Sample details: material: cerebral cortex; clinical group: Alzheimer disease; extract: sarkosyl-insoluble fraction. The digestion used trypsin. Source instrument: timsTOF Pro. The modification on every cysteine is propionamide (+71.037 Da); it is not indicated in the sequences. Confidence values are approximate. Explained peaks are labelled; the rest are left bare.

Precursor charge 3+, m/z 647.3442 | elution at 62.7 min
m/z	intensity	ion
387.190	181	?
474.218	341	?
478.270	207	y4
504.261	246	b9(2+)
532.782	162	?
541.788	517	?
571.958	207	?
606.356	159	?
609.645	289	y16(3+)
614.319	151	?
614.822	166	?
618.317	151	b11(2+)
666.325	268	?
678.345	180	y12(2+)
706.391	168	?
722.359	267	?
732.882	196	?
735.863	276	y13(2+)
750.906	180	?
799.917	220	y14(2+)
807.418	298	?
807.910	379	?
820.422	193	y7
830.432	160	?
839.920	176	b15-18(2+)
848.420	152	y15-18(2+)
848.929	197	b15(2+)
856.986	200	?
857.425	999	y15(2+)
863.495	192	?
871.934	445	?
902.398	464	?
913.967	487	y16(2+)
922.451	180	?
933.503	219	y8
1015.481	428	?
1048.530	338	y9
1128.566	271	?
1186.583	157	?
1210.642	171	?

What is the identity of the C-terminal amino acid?
Lysine, symbol K.

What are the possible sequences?
IIDKN[+0.9840]GIHDLDNISFPK
Estimated confidence: 95%
Alternative assignments: none